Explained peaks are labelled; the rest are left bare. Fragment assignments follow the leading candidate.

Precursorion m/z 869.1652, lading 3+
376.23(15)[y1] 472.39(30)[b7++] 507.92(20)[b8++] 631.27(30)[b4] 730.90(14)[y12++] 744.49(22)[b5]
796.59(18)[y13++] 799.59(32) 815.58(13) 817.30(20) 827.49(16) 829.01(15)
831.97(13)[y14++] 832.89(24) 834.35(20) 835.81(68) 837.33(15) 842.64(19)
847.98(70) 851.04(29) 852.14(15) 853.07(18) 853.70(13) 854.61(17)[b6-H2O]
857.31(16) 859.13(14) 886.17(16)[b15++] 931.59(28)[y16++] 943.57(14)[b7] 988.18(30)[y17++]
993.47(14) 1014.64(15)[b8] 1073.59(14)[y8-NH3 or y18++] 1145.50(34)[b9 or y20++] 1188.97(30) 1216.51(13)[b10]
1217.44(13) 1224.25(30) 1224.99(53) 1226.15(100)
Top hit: [+229.1629]-SSGK[+42.0106]LQAAMASVIVRPSSSTK[+229.1629]
Match confidence: 90%
Calculated mass: 2604.4675 Da | Matched intensity: 34% | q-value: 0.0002 | Taxon: Homo sapiens | Order taken from the database: S1-K4, Q6-A7, S11-R15, P16-T20

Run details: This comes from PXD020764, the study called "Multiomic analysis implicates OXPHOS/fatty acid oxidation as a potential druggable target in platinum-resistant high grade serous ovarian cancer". The sample under study is from Homo sapiens. Experimental condition: material: cells; health: high grade serous ovarian cancer; extract: acetyl-lysine peptide enrichment (acetylome); multiplexed conditions: cell line pairs (platinum-sensitive and resistant), carboplatin 8 h, 24 h or vehicle, plus bridge channel. The proteins underwent trypsin digestion. Acquired on Orbitrap Fusion with CID. Low-resolution MS/MS; allow 0.5 m/z on fragment masses.